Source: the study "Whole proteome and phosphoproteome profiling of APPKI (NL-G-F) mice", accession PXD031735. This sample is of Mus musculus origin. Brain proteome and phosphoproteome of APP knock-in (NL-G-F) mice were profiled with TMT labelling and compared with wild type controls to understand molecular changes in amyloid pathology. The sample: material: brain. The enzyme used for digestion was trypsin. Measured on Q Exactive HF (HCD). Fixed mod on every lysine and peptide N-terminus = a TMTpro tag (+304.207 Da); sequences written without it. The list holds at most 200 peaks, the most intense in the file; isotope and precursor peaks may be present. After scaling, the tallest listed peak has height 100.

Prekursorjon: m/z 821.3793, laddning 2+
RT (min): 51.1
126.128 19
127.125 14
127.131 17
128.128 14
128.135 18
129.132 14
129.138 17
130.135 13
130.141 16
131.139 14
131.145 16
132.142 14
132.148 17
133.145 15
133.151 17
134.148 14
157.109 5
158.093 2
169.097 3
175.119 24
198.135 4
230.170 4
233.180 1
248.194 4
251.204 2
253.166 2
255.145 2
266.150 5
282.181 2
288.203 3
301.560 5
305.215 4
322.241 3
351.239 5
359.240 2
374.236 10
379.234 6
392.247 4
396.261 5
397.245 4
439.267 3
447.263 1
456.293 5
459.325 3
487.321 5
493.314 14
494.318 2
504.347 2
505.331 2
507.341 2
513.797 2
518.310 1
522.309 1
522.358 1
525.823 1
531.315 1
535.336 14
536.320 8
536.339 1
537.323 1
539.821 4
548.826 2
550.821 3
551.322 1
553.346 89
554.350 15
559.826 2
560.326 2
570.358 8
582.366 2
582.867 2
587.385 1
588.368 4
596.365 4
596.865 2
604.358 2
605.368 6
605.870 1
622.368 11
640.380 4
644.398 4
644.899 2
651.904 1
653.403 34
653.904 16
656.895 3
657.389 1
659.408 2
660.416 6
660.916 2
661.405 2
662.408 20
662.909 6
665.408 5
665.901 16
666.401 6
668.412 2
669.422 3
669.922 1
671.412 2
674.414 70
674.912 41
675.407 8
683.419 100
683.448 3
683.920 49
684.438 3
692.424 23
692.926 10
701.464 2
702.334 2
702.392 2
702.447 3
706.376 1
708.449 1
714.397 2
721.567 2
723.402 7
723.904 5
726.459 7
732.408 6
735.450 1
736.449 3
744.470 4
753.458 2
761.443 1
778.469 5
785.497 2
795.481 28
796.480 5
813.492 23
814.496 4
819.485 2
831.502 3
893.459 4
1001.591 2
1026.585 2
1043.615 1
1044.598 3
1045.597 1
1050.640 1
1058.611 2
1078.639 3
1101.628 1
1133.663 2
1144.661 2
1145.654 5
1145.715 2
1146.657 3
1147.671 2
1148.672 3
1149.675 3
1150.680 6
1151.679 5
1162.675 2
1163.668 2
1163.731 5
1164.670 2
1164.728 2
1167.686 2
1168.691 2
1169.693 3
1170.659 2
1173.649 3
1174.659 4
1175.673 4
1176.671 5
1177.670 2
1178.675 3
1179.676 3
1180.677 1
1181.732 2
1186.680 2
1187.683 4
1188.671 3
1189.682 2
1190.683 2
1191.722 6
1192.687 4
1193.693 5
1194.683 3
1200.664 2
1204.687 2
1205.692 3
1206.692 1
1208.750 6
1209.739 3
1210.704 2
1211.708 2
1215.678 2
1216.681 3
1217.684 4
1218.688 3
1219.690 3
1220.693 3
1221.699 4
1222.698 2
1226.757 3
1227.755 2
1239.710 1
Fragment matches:
y5: 553.35
y1: 175.12
reporter: 126.13
reporter: 128.14
reporter: 132.15
reporter: 133.15
reporter: 129.14
reporter: 127.13
reporter: 130.14
reporter: 131.15
reporter: 133.15
y5 isotope: 554.35
reporter: 134.15
reporter: 129.13
reporter: 131.14
reporter: 127.13
reporter: 132.14
reporter: 128.13
reporter: 130.14
y6-H3PO4: 622.37
y5-NH3: 536.32
y4: 456.29
b2-H3PO4: 487.32
y7-H3PO4: 778.47
y1-H2O: 157.11
cleaved tag: 305.22
y2: 288.20
y4-NH3: 439.27
y1-NH3: 158.09
y6-H2O: 702.33
y3: 359.24
y5-NH3 isotope: 537.32
First choice: S(ph)LT(ph)RS(ph)PPAIR
ID confidence: 85%
Theoretical neutral mass: 1640.7414 Da
Matched intensity: 32%
Bond coverage: 5 of 9
Species: Mus musculus
Precursor neutral mass: 1640.744 Da